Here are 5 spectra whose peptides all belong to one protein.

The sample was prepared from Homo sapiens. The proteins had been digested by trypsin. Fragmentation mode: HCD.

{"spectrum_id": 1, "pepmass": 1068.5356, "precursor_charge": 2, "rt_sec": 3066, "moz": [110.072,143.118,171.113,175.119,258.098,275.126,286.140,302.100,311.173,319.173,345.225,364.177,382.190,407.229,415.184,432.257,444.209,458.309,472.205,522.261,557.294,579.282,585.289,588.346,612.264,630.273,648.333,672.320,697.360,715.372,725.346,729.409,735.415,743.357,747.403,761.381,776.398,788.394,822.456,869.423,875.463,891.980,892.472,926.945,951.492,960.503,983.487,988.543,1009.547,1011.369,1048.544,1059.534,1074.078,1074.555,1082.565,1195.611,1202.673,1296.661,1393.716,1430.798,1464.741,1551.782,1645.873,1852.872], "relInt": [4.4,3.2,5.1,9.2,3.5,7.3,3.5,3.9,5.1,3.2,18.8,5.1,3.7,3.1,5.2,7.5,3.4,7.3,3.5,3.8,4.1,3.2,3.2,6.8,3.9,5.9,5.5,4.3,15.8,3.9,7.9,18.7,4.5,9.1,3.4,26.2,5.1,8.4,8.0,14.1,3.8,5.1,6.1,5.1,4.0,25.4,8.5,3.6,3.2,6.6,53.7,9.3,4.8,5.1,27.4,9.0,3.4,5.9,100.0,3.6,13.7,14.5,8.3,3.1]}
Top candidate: GILDGESAPTFPESFGVKER
Probability: 0.99
Other candidates: none
Ion assignments:
mz,ion
1393.716,y12
1048.544,y9
697.360,y12++
1551.782,y14
869.423,y16++
1464.741,y13
1059.534,parent-H2O++
175.119,y1
743.357,b8
1195.611,y10
983.487,y18++
822.456,y7
725.346,b8-H2O
432.257,y3
588.346,y5
1296.661,y11
415.184,int LDGE
926.945,y17++
171.113,b2
776.398,y14++
735.415,y6
672.320,b7
557.294,a6
951.492,y8
302.100,int DGE
286.140,int LDG
585.289,b6
143.118,a2
1852.872,y17

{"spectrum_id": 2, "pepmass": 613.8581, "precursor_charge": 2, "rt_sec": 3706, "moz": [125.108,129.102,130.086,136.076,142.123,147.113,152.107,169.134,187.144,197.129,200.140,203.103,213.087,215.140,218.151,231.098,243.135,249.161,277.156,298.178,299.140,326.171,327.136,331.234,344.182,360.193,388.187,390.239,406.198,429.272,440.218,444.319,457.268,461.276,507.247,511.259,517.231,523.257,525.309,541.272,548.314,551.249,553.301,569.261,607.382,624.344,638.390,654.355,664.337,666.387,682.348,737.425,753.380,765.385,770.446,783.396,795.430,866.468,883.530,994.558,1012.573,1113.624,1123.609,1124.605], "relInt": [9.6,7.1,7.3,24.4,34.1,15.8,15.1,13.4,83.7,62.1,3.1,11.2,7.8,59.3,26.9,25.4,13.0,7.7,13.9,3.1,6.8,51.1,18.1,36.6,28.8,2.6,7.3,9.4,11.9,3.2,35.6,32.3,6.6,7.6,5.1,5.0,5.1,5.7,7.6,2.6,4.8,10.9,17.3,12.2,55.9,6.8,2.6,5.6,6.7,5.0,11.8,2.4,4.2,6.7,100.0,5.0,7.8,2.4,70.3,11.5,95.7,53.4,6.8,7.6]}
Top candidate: LTQ(deam)LYYLLAK
Probability: 0.99
Other candidates: none
Ion assignments:
mz,ion
770.446,y6
1012.573,y8
187.144,a2
883.530,y7
197.129,b2-H2O
215.140,b2
607.382,y5
1113.624,y9
326.171,b3-H2O
331.234,y3
440.218,int LYY
444.319,y4
344.182,b3
218.151,y2
231.098,int TQ(deam)
136.076,imm Y
327.136,int YY
553.301,int LYYL
147.113,y1
277.156,int LY
243.135,int Q(deam)L
569.261,int Q(deam)LYY
406.198,int Q(deam)LY
203.103,int TQ(deam)-CO
390.239,int YLL
213.087,int TQ(deam)-H2O
249.161,int LY-CO
461.276,int YLLA
130.086,y1-NH3
129.102,y1-H2O
299.140,int YY-CO
765.385,b6-H2O
457.268,b4
507.247,int TQ(deam)LY
783.396,b6
548.314,y9-H2O++
429.272,a4
200.140,y2-H2O

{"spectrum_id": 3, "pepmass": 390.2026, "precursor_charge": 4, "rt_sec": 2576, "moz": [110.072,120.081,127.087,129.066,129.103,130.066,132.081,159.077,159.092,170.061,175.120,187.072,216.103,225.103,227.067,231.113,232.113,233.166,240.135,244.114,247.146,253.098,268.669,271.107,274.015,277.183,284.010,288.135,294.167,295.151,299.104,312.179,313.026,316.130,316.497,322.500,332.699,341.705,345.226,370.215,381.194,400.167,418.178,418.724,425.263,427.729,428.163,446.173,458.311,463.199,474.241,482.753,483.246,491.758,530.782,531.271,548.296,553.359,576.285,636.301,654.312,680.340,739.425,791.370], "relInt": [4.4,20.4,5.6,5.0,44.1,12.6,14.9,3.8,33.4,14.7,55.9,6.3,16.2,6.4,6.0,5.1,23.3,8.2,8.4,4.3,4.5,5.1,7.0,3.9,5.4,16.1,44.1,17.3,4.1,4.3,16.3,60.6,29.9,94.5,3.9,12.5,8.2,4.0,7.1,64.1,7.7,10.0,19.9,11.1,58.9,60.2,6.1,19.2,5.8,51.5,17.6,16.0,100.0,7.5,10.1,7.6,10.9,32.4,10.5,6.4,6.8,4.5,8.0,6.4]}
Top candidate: WEFLQDGEKIHR
Probability: 0.99
Other candidates: none
Ion assignments:
mz,ion
483.246,y8-NH3++
316.130,b2
370.215,y6++
312.179,y2
427.729,y7++
425.263,y3
175.120,y1
463.199,b3
159.092,imm W
553.359,y4
120.081,imm F
288.135,a2
277.183,y4++
482.753,y8-H2O++
418.724,y7-H2O++
548.296,y9++
576.285,b4
332.699,y5-H2O++
739.425,y6
491.758,y8++
268.669,y4-NH3++
187.072,int GE
247.146,y6+++
110.072,imm H
295.151,y2-NH3
294.167,y2-H2O
341.705,y5++
159.077,int GE-CO

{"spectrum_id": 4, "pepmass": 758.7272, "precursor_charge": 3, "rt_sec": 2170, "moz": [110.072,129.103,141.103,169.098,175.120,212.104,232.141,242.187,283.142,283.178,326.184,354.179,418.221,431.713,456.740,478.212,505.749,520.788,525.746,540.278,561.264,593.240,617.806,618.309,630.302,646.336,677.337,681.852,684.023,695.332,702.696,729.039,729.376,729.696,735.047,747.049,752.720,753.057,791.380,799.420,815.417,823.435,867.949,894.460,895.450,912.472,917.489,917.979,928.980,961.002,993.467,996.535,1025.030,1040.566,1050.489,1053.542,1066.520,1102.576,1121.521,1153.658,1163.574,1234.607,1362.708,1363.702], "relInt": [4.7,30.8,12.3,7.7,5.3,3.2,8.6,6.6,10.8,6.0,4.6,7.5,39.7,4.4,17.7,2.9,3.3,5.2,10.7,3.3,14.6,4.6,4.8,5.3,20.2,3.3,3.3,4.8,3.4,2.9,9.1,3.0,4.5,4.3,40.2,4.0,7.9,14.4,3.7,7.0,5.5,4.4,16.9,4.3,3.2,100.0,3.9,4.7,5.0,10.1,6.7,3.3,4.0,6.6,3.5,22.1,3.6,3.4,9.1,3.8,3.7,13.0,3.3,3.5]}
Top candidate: APGGASVHNAMQLKPGKPN(deam)GWR
Probability: 0.98
Other candidates: none
Ion assignments:
mz,ion
912.472,y8
735.047,y21+++
418.221,y3
1053.542,y20++
630.302,y5
456.740,y8++
867.949,y15++
561.264,b12++
753.057,parent-NH3+++
1234.607,b13
141.103,a2
283.142,b4
961.002,y17++
1121.521,b12
702.696,y20+++
752.720,parent-H2O+++
169.098,b2
354.179,b5
799.420,y14++
993.467,b11
242.187,int LK
1040.566,y9
283.178,int KPG
815.417,y7
175.120,y1
618.309,b13++ isotope
520.788,y9++
928.980,b19++
617.806,b13++
681.852,b14++
110.072,imm H
326.184,a5
431.713,b10++
1025.030,y19++
917.489,y16++
1153.658,y10
791.380,b9
1363.702,b14 isotope
540.278,b7
1362.708,b14
677.337,b8
212.104,int PGG
895.450,y8-NH3

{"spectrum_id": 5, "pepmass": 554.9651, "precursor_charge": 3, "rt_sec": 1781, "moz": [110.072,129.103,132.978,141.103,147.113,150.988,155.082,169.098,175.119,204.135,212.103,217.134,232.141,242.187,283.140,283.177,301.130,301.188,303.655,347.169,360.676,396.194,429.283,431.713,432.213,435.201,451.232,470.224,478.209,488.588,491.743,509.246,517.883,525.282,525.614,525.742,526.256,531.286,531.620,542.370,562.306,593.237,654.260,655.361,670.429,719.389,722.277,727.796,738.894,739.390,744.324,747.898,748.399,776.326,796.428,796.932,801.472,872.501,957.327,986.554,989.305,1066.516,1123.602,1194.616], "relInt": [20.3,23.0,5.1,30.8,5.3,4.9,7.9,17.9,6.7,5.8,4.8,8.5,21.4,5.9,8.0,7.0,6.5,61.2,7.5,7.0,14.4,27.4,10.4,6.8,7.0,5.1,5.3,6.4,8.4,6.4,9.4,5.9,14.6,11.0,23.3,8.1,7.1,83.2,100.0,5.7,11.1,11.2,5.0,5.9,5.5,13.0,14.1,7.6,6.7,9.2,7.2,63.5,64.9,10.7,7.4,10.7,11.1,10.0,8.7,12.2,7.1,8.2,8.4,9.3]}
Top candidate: APGGASVHNAMQLKPGK
Probability: 0.99
Other candidates: none
Ion assignments:
mz,ion
531.620,y16+++ isotope
531.286,y16+++
748.399,y15++ isotope
747.898,y15++
301.188,y3
141.103,a2
396.194,b9++
129.103,y1-H2O
110.072,imm H
169.098,b2
719.389,y14++
986.554,y9
562.306,y10++
801.472,y7
796.932,y16++ isotope
429.283,y4
872.501,y8
739.390,y15-NH3++
1123.602,y10
283.140,b4
796.428,y16++
432.213,b10++ isotope
283.177,y3-H2O
431.713,b10++
738.894,y15-H2O++
655.361,y12++
204.135,y2
542.370,y5
670.429,y6
147.113,y1
212.103,int PGG

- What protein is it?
  ADP-ribosylhydrolase ARH1 (ADPRH, P54922).

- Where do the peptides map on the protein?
  WEFLQDGEKIHR (24-35), LTQLYYLLAK (76-85), APGGASVHNAMQLKPGK (98-114), APGGASVHNAMQLKPGKPNGWR (98-119), GILDGESAPTFPESFGVKER (235-254).

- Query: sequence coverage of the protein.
  Coverage: 64 of 357 residues, 18%.